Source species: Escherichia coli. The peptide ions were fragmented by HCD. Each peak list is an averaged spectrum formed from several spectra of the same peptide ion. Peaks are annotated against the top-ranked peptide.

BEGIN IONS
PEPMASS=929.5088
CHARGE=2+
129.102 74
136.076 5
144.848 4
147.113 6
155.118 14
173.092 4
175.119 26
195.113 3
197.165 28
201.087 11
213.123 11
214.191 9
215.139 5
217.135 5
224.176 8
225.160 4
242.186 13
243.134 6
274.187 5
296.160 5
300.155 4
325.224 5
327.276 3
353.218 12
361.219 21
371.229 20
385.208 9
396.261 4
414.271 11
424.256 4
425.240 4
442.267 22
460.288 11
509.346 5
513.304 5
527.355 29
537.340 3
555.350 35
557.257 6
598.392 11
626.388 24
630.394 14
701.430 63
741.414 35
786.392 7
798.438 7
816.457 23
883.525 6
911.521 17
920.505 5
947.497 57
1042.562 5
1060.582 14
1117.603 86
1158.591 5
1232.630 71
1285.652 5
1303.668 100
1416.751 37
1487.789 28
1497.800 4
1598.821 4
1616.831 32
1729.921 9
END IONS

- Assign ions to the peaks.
  - 175.119: y1 +R
- 274.187: y2 +V
- 361.219: y3 +S
- 460.288: y4 +V
- 630.394: y6 +GL
- 701.430: y7 +A
- 816.457: y8 +D
- 947.497: y9 +M
- 1060.582: y10 +I
- 1117.603: y11 +G
- 1232.630: y12 +D
- 1303.668: y13 +A
- 1416.751: y14 +L
- 1487.789: y15 +A
- 1616.831: y16 +E
- 1729.921: y17 +I
- 242.186: b2 +KI
- 371.229: b3 +E
- 442.267: b4 +A
- 555.350: b5 +L
- 626.388: b6 +A
- 741.414: b7 +D
- 798.438: b8 +G
- 911.521: b9 +I
- 1042.562: b10 +M
- 1285.652: b13 +DAG
- 1497.800: b15 +LV
- 1598.821: y16-H2O
- 224.176: b2-H2O
- 225.160: b2-NH3
- 353.218: b3-H2O
- 424.256: b4-H2O
- 425.240: b4-NH3
- 537.340: b5-H2O
- 214.191: a2
- 414.271: a4
- 527.355: a5
- 598.392: a6
- 883.525: a9
- 920.505: precursor-H2O(2+)
- 173.092: EA-CO internal
- 201.087: EA internal
- 215.139: IE-CO internal
- 243.134: IE internal
- 300.155: LAD internal
- 385.208: EALA internal

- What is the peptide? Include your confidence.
  KIEALADGIMDAGLVSVR
Est. probability: 99%

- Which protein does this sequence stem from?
  Uncharacterized GST-like protein YibF (yibF, P0ACA1), residues 92 to 109.

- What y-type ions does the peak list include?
  y1, y2, y3, y4, y6, y7, y8, y9, y10, y11, y12, y13, y14, y15, y16 and y17.

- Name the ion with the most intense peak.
  The identity of the m/z 1303.668 peak is y13: the last 13 residues (ADGIMDAGLVSVR), charge 1+.